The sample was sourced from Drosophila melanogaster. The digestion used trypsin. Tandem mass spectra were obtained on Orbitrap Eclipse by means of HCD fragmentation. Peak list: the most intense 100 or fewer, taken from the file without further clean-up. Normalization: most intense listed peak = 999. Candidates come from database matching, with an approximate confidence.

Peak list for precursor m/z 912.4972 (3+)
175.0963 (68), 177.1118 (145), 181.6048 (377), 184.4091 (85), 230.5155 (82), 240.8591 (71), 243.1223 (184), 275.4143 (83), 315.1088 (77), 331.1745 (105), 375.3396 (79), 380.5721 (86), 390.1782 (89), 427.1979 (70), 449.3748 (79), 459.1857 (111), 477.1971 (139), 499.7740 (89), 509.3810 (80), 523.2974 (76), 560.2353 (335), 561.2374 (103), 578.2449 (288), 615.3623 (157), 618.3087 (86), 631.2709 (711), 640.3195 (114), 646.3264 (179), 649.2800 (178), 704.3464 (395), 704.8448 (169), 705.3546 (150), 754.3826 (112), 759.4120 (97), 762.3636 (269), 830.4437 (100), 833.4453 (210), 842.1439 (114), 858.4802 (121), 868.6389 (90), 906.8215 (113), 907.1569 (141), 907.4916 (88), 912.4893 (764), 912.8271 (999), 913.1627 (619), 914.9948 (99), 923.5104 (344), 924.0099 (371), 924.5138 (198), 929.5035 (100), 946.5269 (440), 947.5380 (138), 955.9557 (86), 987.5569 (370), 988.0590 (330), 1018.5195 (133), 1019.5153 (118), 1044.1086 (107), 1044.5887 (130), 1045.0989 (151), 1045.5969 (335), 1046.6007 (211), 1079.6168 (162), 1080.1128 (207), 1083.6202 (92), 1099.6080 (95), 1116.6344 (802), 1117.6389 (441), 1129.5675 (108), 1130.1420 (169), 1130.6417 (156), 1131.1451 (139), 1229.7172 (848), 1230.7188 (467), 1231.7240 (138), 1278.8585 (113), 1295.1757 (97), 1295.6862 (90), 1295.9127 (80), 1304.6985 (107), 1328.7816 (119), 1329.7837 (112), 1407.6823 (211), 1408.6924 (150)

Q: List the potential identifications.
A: [-17.0265]-QTTYTALKGAFNQVLAVLTRVSQDK (confident, 99%)

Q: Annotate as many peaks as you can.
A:
y7 833.4453
y8 946.5269
y9 1045.5969
y9 2+ 523.2974
y10 1116.6344
y11 1229.7172
y11 2+ 615.3623
y12 1328.7816
y17 2+ 923.5104
y18 2+ 987.5569
y19 2+ 1044.1086
y20 2+ 1079.6168
b4 477.1971
b5 578.2449
b6 649.2800
b7 762.3636
b10 1018.5195
b12 2+ 640.3195
b13 1407.6823
b13 2+ 704.3464
b24 2+ 1295.1757
y8-NH3 929.5035
y10-NH3 1099.6080
y17-NH3 2+ 914.9948
b4-H2O 459.1857
b5-H2O 560.2353
b6-H2O 631.2709
precursor-NH3 3+ 906.8215
precursor 3+ 912.4893
int(FNQ) 390.1782
b5-H2O isotope 561.2374
b13 2+ isotope 704.8448
precursor-NH3 3+ isotope 907.1569
precursor-NH3 3+ 2nd isotope 907.4916
precursor 3+ isotope 912.8271
precursor 3+ 2nd isotope 913.1627
y17 2+ isotope 924.0099
y17 2+ 2nd isotope 924.5138
y8 isotope 947.5380
y18 2+ isotope 988.0590
b10 isotope 1019.5153
y9 isotope 1046.6007
y20 2+ isotope 1080.1128
y10 isotope 1117.6389
y11 isotope 1230.7188
y11 2nd isotope 1231.7240
b24 2+ isotope 1295.6862
y12 isotope 1329.7837
b13 isotope 1408.6924

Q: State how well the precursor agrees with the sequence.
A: Calculated m/z: 912.4957; error: +1.6 ppm.